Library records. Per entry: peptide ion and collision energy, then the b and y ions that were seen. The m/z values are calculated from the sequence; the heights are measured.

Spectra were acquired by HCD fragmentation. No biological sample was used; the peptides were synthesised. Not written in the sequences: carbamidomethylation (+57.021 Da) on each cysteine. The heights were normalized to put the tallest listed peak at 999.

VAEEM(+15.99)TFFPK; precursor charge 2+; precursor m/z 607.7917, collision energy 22
244.166 (999) "y2"
1044.471 (919) "y8"
171.113 (799) "b2"
558.258 (509) "y9^2+"
522.739 (500) "y8^2+"
915.428 (460) "y7"
391.234 (420) "y3"
1115.508 (380) "y9"
971.418 (300) "b8"
786.385 (240) "y6"
300.155 (210) "b3"
639.350 (210) "y5"
824.349 (140) "b7"
538.302 (110) "y4"
429.198 (100) "b4"
147.113 (70) "y1"
458.218 (50) "y7^2+"
576.233 (40) "b5"
677.281 (40) "b6"
393.696 (30) "y6^2+"
1068.471 (20) "b9"

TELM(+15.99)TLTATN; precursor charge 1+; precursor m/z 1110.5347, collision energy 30
491.217 (999) "b4"
592.265 (725) "b5"
705.349 (520) "b6"
231.098 (356) "b2"
806.396 (301) "b7"
234.108 (274) "y2"
978.481 (150) "b9"
133.061 (110) "y1"

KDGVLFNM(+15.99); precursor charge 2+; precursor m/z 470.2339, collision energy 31
166.053 (999) "y1"
513.303 (789) "b5"
280.096 (679) "y2"
244.129 (500) "b2"
400.219 (330) "b4"
660.372 (320) "b6"
427.165 (140) "y3"
774.414 (130) "b7"
301.151 (100) "b3"

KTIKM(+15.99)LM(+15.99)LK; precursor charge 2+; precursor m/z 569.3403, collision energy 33
731.448 (999) "b6"
147.113 (962) "y1"
795.447 (592) "y6"
908.531 (518) "y7"
260.197 (407) "y2"
1009.578 (370) "y8"
520.316 (296) "y4"
230.150 (259) "b2"
343.234 (259) "b3"
366.228 (185) "b6^2+"
471.329 (185) "b4"
407.232 (148) "y3"
454.769 (148) "y7^2+"
667.352 (148) "y5"
398.227 (111) "y6^2+"

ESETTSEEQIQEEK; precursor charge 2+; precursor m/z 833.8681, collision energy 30
1119.516 (999) "y9"
1220.564 (639) "y10"
533.257 (579) "y4"
903.442 (480) "y7"
1032.484 (410) "y8"
646.341 (370) "y5"
1321.612 (360) "y11"
405.198 (320) "y3"
774.399 (270) "y6"
217.082 (210) "b2"
276.155 (210) "y2"
346.124 (210) "b3"
147.113 (140) "y1"
447.172 (120) "b4"
1450.654 (60) "y12"
548.220 (50) "b5"
1021.396 (40) "b9"
610.786 (30) "y10^2+"
764.294 (30) "b7"
560.262 (20) "y9^2+"
893.337 (20) "b8"
1134.480 (20) "b10"
661.310 (10) "y11^2+"

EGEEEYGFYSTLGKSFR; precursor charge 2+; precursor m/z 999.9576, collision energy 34
1262.653 (999) "y11"
1058.563 (709) "y9"
895.500 (639) "y8"
1425.716 (500) "y12"
594.336 (440) "y5"
1205.631 (310) "y10"
316.114 (300) "b3"
409.219 (290) "y3"
187.071 (250) "b2"
808.468 (250) "y7"
707.420 (220) "y6"
445.157 (170) "b4"
175.119 (160) "y1"
1554.759 (150) "y13"
574.199 (100) "b5"
322.187 (90) "y2"
537.314 (90) "y4"
631.830 (70) "y11^2+"
713.362 (70) "y12^2+"
529.785 (50) "y9^2+"
603.319 (30) "y10^2+"
737.262 (30) "b6"
777.883 (30) "y13^2+"
794.284 (30) "b7"
842.404 (30) "y14^2+"
1683.801 (30) "y14"
448.253 (20) "y8^2+"
935.436 (20) "y16^2+"
941.352 (20) "b8"

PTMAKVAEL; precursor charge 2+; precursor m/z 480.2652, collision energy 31
199.108 (999) "b2"
862.470 (889) "y8"
761.423 (719) "y7"
132.102 (629) "y1"
559.345 (360) "y5"
630.382 (310) "y6"
401.185 (250) "b4"
330.148 (230) "b3"
529.280 (230) "b5"
628.349 (220) "b6"
431.250 (190) "y4"
261.145 (180) "y2"
699.386 (140) "b7"
828.428 (130) "b8"
414.718 (100) "b8^2+"

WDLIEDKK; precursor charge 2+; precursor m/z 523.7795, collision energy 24
745.445 (999) "y6"
302.114 (889) "b2"
275.208 (719) "y2"
860.472 (549) "y7"
632.361 (509) "y5"
519.277 (410) "y4"
415.198 (370) "b3"
772.351 (260) "b6"
147.113 (200) "y1"
390.235 (140) "y3"
373.226 (120) "y6^2+"
528.282 (110) "b4"
430.740 (40) "y7^2+"
900.446 (40) "b7"
657.324 (30) "b5"

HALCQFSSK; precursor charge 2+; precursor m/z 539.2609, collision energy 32
209.103 (999) "b2"
869.419 (729) "y7"
940.456 (649) "y8"
756.334 (280) "y6"
234.145 (270) "y2"
321.177 (260) "y3"
610.277 (260) "b5"
757.345 (240) "b6"
147.113 (200) "y1"
468.245 (200) "y4"
322.187 (170) "b3"
482.218 (120) "b4"
844.377 (90) "b7"
596.304 (80) "y5"
305.642 (50) "b5^2+"
931.409 (50) "b8"
422.692 (40) "b7^2+"
379.176 (30) "b6^2+"
241.613 (20) "b4^2+"

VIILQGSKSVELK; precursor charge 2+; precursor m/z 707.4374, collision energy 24
601.361 (999) "y11^2+"
847.488 (519) "y8"
213.160 (490) "b2"
544.819 (470) "y10^2+"
326.244 (460) "b3"
975.547 (440) "y9"
260.197 (430) "y2"
1088.631 (390) "y10"
1154.678 (330) "b11"
147.113 (280) "y1"
439.328 (200) "b4"
1201.715 (170) "y11"
657.903 (150) "y12^2+"
1267.762 (140) "b12"
790.467 (110) "y7"
567.386 (90) "b5"
488.277 (80) "y9^2+"
389.239 (60) "y3"
575.340 (60) "y5"

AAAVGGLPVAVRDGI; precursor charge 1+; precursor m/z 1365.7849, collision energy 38
214.119 (999) "b3"
427.230 (792) "b6"
826.478 (723) "y8"
1177.669 (689) "b13"
540.314 (620) "b7"
313.187 (344) "b4"
370.208 (344) "b5"
630.357 (344) "y6"
143.081 (310) "b2"
1062.642 (310) "b12"
460.251 (276) "y4"
559.320 (276) "y5"
637.367 (172) "b8"
736.435 (172) "b9"
939.562 (172) "y9"
996.584 (103) "y10"
1053.605 (103) "y11"
1223.711 (103) "y13"
1152.674 (69) "y12"